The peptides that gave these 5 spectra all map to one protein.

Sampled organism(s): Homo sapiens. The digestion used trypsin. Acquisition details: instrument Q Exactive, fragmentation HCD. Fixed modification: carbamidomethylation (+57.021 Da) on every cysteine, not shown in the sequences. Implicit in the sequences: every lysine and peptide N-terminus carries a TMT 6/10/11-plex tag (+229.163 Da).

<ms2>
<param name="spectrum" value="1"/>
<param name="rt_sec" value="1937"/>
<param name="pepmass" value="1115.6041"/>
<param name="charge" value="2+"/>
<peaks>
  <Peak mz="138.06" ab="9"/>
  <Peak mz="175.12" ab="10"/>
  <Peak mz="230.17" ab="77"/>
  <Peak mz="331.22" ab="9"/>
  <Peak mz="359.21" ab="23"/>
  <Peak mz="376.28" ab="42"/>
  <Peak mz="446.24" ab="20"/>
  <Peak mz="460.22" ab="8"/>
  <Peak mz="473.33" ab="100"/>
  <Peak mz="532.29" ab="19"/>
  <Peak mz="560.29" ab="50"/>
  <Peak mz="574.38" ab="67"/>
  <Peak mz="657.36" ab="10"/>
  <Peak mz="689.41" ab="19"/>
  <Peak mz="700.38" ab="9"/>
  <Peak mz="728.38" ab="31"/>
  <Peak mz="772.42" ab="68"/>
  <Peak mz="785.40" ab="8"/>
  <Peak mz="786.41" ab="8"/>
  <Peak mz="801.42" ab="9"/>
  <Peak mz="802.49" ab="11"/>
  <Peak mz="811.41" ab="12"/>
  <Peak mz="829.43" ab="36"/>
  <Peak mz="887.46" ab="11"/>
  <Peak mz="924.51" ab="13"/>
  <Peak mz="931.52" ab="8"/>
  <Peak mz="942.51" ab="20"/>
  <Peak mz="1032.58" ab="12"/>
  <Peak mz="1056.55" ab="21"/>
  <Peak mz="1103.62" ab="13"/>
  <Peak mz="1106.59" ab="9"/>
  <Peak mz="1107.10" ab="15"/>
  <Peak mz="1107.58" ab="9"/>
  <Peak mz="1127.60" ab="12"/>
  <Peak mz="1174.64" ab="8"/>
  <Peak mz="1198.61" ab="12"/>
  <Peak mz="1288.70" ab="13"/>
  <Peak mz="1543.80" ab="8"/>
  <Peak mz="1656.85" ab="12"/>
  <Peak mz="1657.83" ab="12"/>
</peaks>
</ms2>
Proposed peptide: ESNPATINAATELDTPK
Conf.: 0.99
Peak labels:
cleaved tag	230.17
a_1	331.22
b_1	359.21
y_1	376.28
b_2	446.24
y_2	473.33
a_3	532.29
b_3	560.29
y_3	574.38
y_4	689.41
a_5	700.38
b_5	728.38
y_5	802.49
b_6-H2O	811.41
b_6	829.43
b_7-H2O	924.51
y_6	931.52
b_7	942.51
y_7	1032.58
b_8	1056.55
y_8	1103.62
precursor-H2O++	1106.59
precursor-NH3++	1107.10
b_9	1127.60
y_10	1288.70
b_14	1656.85

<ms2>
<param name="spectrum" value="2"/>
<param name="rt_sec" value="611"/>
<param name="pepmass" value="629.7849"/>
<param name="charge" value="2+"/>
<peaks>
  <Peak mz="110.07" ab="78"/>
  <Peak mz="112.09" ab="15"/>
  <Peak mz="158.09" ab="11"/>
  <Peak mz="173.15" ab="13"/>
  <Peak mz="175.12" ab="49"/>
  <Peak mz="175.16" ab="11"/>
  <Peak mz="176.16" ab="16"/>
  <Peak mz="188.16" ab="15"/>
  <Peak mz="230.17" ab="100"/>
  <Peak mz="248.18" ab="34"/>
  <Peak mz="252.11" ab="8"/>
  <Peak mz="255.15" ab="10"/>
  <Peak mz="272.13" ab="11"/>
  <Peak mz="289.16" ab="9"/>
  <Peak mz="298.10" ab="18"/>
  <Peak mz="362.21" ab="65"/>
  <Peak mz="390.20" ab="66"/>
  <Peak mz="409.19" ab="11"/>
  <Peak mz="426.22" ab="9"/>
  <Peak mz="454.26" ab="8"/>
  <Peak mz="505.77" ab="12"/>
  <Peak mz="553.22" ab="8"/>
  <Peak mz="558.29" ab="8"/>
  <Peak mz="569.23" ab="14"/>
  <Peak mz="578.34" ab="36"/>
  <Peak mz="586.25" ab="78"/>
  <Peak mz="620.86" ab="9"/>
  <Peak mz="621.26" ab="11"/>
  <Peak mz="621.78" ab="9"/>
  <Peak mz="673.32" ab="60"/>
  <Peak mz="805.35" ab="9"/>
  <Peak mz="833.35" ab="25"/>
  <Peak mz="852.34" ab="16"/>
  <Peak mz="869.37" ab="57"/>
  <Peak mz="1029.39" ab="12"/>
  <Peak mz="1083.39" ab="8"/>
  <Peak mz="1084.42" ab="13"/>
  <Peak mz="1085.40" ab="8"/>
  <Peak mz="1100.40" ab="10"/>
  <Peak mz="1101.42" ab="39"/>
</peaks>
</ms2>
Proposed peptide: CPADCHNR
Conf.: 0.99
Peak labels:
immonium H	110.07
immonium R-NH3	112.09
y_1-NH3	158.09
y_1	175.12
cleaved tag	230.17
int HN	252.11
y_2-NH3	272.13
y_2	289.16
int CH	298.10
a_1	362.21
b_1	390.20
y_3-NH3	409.19
y_3	426.22
b_3	558.29
y_4-NH3	569.23
y_4	586.25
b_4	673.32
b_5	833.35
y_7-NH3	852.34
y_7	869.37

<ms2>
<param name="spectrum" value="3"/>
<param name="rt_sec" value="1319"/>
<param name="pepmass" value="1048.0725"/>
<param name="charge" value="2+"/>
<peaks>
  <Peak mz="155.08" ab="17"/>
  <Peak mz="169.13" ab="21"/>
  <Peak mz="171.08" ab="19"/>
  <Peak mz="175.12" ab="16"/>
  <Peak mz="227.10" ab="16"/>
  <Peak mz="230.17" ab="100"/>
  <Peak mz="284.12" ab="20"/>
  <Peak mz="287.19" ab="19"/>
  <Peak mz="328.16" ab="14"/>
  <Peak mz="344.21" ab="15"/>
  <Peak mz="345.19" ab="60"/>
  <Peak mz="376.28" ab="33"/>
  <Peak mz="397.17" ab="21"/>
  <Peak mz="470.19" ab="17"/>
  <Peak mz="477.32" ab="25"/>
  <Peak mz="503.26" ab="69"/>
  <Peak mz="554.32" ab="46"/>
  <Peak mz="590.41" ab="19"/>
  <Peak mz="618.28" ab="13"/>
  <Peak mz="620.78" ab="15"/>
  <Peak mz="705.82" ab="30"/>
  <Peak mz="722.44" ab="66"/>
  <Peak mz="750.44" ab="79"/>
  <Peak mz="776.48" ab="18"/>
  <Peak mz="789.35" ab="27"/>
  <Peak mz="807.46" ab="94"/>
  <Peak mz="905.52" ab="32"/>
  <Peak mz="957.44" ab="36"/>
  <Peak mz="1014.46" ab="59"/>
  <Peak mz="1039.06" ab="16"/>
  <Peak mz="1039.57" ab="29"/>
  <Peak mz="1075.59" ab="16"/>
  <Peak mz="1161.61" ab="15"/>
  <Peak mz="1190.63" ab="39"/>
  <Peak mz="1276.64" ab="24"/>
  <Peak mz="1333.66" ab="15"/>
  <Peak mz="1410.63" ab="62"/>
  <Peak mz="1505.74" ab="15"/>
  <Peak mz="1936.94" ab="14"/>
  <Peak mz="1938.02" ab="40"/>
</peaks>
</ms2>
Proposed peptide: NMNKEDEGEITK
Conf.: 0.99
Peak labels:
cleaved tag	230.17
b_1	344.21
y_1	376.28
y_2	477.32
y_3	590.41
y_5	776.48
y_6	905.52
precursor-H2O++	1039.06
precursor-NH3++	1039.57
b_5	1075.59
b_6	1190.63
b_9	1505.74

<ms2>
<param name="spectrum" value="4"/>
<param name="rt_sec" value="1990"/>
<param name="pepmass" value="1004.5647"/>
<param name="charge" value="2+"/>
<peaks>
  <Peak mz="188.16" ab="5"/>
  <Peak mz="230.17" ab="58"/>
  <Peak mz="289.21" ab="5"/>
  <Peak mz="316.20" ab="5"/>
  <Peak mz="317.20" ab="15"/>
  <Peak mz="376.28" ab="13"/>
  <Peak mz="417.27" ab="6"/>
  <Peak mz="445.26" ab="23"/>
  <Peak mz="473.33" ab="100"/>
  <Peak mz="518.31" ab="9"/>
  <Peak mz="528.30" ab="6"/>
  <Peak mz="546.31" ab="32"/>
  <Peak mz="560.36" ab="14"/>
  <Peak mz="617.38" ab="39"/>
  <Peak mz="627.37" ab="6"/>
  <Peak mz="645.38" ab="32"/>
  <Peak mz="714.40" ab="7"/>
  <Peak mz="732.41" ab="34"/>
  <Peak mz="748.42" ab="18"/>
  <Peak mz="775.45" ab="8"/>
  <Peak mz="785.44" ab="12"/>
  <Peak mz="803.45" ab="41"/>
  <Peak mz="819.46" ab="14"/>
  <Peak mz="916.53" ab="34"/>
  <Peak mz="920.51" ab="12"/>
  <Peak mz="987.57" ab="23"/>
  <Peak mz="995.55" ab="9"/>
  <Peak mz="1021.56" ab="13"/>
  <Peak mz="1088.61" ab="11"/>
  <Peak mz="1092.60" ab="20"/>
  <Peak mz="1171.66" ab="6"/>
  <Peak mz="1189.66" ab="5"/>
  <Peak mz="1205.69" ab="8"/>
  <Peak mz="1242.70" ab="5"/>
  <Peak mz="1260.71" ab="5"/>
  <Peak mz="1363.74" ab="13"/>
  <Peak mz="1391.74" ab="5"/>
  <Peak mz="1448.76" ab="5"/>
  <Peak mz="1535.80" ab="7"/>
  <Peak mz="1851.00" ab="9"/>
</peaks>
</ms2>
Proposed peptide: SQTVSAIATTAMGSPK
Conf.: 0.99
Peak labels:
cleaved tag	230.17
a_1	289.21
b_1	317.20
y_1	376.28
a_2	417.27
b_2	445.26
y_2	473.33
a_3	518.31
b_3-H2O	528.30
b_3	546.31
y_3	560.36
y_4	617.38
b_4-H2O	627.37
b_4	645.38
b_5-H2O	714.40
b_5	732.41
y_5	748.42
a_6	775.45
b_6-H2O	785.44
b_6	803.45
y_6	819.46
b_7	916.53
y_7	920.51
b_8	987.57
precursor-H2O++	995.55
y_8	1021.56
b_9	1088.61
y_9	1092.60
b_10-H2O	1171.66
b_10	1189.66
y_10	1205.69
b_11-H2O	1242.70
b_11	1260.71
y_12	1363.74
b_12	1391.74
b_13	1448.76
b_14	1535.80

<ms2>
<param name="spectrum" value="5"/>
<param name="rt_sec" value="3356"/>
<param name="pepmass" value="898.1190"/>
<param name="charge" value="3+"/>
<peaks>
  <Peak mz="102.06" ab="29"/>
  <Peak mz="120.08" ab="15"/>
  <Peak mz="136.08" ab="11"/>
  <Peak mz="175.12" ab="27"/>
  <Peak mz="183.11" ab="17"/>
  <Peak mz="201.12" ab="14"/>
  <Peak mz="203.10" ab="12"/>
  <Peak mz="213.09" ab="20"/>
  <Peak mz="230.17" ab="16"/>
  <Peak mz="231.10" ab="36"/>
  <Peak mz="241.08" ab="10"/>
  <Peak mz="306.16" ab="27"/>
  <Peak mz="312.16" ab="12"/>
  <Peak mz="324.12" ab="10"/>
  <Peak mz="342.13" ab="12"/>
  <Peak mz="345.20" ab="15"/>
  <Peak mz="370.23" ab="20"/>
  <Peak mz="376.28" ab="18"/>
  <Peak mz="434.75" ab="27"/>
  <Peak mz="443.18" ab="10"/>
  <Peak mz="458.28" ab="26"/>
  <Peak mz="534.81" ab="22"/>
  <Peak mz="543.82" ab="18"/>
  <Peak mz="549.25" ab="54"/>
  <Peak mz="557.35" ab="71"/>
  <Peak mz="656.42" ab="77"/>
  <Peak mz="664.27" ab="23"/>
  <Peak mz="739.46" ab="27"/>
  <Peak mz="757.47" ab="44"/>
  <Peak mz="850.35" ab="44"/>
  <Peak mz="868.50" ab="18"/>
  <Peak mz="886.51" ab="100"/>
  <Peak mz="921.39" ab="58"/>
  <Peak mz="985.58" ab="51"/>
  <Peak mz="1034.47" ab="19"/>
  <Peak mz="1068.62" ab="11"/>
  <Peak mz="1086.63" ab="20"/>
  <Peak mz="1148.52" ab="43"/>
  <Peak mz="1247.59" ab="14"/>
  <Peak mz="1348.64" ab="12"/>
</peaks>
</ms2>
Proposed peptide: DLVVTEVTEETVNLAWDNEMR
Conf.: 0.99
Peak labels:
immonium E	102.06
y_1	175.12
int VT-H2O	183.11
int VT	201.12
int TE-CO	203.10
int TE-H2O	213.09
cleaved tag	230.17
int TE	231.10
y_2	306.16
b_1	345.20
b_2	458.28
y_4	549.25
b_3	557.35
b_4	656.42
y_5	664.27
b_5-H2O	739.46
b_5	757.47
y_6	850.35
b_6-H2O	868.50
b_6	886.51
y_7	921.39
b_7	985.58
y_8	1034.47
b_8-H2O	1068.62
b_8	1086.63
y_9	1148.52
y_10	1247.59
y_11	1348.64

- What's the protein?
  Tenascin (TNC, P24821).